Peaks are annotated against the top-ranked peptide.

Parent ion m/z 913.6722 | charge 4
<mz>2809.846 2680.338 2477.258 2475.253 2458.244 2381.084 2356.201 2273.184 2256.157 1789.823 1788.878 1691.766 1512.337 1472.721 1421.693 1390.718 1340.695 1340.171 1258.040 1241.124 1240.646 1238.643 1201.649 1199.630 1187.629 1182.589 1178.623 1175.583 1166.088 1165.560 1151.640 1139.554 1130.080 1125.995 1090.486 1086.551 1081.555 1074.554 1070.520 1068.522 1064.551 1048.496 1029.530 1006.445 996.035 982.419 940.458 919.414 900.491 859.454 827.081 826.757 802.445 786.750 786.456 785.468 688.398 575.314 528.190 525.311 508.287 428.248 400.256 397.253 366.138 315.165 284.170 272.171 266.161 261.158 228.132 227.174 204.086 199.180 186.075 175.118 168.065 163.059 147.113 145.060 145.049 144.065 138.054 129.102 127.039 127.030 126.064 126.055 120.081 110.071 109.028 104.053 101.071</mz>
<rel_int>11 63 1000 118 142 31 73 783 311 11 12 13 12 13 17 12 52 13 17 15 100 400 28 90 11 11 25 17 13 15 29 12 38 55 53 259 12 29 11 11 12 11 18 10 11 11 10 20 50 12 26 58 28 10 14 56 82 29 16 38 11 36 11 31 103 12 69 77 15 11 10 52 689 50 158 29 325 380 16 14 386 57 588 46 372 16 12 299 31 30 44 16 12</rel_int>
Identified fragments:
147.113 → y1
284.170 → y2
397.253 → y3
525.311 → y4
785.468 → y6
900.491 → y7
1029.530 → y8
1086.551 → y9
1199.630 → y10
315.165 → b3
428.248 → b4
575.314 → b5
688.398 → b6
802.445 → b7
859.454 → b8
1074.554 → b10
1187.629 → b11
129.102 → y1-18
266.161 → y2-18
508.287 → y4-17
400.256 → a4
138.054 → ox HexNAc fragment
144.065 → ox HexNAc fragment
168.065 → ox HexNAc-2H2O
186.075 → ox HexNAc-H2O
204.086 → ox HexNAc
366.138 → ox HexHexNAc
528.190 → ox Hex2HexNAc
1238.643 → Y1^2
1340.171 → Y2^2
2273.184 → Y0
145.060 → internal-GS
228.132 → internal-IN
261.158 → internal-IF
101.071 → imm Q
110.071 → imm H
120.081 → imm F
Likeliest peptide: KADIFIN(+1378.48)GSQLGEDFIQLHK
ID confidence: 90%
Chemical formula: C155H247N29O71 | Error: -0.3 ppm | Neutral mass: 3650.660 Da

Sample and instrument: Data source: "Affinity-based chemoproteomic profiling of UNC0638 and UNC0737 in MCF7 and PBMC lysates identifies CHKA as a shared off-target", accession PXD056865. Source species: Homo sapiens. The sample: strain: peripheral blood mononuclear cells; material: whole cell lysate; extract: affinity pull-down on immobilised UNC0965 (biotinylated UNC0638). Protease used: trypsin. The instrument in this experiment was Q Exactive. The peak lists were processed by MaxQuant, which moves fragments of known charge to their 1+ m/z.